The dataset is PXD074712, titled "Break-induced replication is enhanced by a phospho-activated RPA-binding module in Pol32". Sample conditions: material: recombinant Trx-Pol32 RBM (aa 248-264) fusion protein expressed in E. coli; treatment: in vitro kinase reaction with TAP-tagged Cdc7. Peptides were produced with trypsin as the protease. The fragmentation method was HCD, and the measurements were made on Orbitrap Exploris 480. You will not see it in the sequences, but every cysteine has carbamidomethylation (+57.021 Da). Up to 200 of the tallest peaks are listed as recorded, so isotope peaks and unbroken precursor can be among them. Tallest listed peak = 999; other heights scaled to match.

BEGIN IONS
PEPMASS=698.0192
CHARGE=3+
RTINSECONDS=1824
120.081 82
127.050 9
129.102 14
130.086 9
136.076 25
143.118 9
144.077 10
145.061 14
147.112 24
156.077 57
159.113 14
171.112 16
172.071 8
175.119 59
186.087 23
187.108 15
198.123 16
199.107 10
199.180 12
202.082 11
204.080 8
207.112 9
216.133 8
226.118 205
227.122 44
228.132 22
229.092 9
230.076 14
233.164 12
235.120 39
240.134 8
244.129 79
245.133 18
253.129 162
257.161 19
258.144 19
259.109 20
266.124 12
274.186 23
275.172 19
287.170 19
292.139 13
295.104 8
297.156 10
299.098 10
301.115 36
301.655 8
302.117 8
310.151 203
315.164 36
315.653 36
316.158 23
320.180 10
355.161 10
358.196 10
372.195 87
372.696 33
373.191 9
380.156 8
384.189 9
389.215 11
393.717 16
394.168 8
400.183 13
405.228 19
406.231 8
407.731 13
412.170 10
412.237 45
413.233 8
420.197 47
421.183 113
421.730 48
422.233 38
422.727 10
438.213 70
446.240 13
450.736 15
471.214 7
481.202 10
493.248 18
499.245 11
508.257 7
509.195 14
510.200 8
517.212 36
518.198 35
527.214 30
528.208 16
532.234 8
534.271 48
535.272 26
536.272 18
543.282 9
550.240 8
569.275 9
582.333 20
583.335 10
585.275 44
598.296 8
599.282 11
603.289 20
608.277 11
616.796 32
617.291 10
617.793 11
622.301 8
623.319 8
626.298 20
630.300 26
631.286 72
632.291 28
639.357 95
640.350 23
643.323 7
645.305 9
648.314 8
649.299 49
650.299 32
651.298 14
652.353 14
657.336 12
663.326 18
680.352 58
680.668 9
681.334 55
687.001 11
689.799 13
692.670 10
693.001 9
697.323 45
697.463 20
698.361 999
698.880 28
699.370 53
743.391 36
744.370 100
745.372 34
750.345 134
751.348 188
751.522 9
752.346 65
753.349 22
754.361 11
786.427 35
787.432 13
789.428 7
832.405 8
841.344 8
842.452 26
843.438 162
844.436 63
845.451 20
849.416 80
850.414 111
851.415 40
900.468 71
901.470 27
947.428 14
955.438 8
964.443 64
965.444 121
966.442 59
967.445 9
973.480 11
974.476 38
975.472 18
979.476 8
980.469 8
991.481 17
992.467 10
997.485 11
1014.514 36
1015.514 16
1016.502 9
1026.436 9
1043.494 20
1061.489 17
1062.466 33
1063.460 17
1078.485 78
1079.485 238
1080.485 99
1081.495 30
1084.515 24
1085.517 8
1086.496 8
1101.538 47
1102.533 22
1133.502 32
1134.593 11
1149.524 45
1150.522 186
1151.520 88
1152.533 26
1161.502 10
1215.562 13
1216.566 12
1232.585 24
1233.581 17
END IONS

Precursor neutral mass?
Applying (m/z − 1.00728) × 3 yields 2091.036 Da.

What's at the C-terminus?
Lysine [K].

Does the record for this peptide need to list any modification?
No, none.

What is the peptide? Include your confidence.
QPGDHILVMSNGGFGGIHQK 99%

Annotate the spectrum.
* 147.112 = y1
* 275.172 = y2
* 582.333 = y5
* 639.357 = y6
* 320.180 = y6^2+
* 786.427 = y7
* 393.717 = y7^2+
* 843.438 = y8
* 900.468 = y9
* 450.736 = y9^2+
* 1014.514 = y10
* 1101.538 = y11
* 1232.585 = y12
* 616.796 = y12^2+
* 226.118 = b2
* 648.314 = b6
* 973.480 = b19^2+
* 129.102 = y1-18
* 130.086 = y1-17
* 257.161 = y2-18
* 258.144 = y2-17
* 997.485 = y10-17
* 499.245 = y10-17^2+
* 1084.515 = y11-17
* 1215.562 = y12-17
* 608.277 = y12-17^2+
* 380.156 = b4-18
* 517.212 = b5-18
* 518.198 = b5-17
* 259.109 = b5-18^2+
* 630.300 = b6-18
* 631.286 = b6-17
* 315.653 = b6-18^2+
* 743.391 = b7-18
* 744.370 = b7-17
* 372.195 = b7-18^2+
* 842.452 = b8-18
* 421.730 = b8-18^2+
* 974.476 = b9-17
* 645.305 = b13-17^2+
* 832.405 = b17-17^2+
* 198.123 = a2
* 228.132 = int. GGI
* 229.092 = int. NGG
* 120.081 = imm(F)
* 227.122 = b2 isotope
* 372.696 = b7-18^2+ isotope
* 422.233 = b8-18^2+ isotope
* 583.335 = y5 isotope
* 632.291 = b6-17 isotope
* 745.372 = b7-17 isotope
* 787.432 = y7 isotope
* 844.436 = y8 isotope
* 901.470 = y9 isotope
* 975.472 = b9-17 isotope
* 1015.514 = y10 isotope
* 1085.517 = y11-17 isotope
* 1102.533 = y11 isotope
* 1216.566 = y12-17 isotope
* 1233.581 = y12 isotope